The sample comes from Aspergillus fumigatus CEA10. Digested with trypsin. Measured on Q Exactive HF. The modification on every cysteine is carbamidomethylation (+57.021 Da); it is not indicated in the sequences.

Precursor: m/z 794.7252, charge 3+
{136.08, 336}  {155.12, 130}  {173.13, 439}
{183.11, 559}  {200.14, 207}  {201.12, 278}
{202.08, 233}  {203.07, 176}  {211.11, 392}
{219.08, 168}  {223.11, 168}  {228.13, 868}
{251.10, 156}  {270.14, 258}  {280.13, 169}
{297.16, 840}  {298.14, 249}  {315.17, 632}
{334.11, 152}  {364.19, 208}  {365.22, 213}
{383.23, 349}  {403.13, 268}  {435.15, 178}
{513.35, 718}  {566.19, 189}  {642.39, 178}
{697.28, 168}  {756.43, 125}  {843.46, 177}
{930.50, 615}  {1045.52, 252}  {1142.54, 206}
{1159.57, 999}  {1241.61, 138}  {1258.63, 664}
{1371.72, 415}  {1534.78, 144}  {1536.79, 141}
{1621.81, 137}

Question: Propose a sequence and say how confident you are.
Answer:
1) LNSISDMSYLVNDSSNEPLRK (confidence 0.99)

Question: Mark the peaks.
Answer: 136.08: imm Y, 173.13: internal SI-CO, 183.11: internal SI-H2O, 200.14: a2, 201.12: internal SI, 202.08: internal NS, 203.07: internal SD, 211.11: b2-NH3, 219.08: internal MS, 223.11: internal SY-CO, 228.13: b2, 251.10: internal SY, 297.16: b3-H2O, 298.14: b3-NH3, 315.17: b3, 334.11: internal SDM, 364.19: internal SYL, 513.35: y4, 642.39: y5, 756.43: y6, 843.46: y7, 930.50: y8, 1045.52: y9, 1142.54: y10-NH3, 1159.57: y10, 1241.61: y11-NH3, 1258.63: y11, 1371.72: y12, 1534.78: y13, 1621.81: y14

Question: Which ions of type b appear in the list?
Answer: b2 and b3.

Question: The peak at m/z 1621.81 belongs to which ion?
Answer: The peak at m/z 1621.81 is assigned to y14, which represents the last 14 residues (SYLVNDSSNEPLRK), charge 1+.

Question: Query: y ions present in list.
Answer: y4, y5, y6, y7, y8, y9, y10, y11, y12, y13 and y14.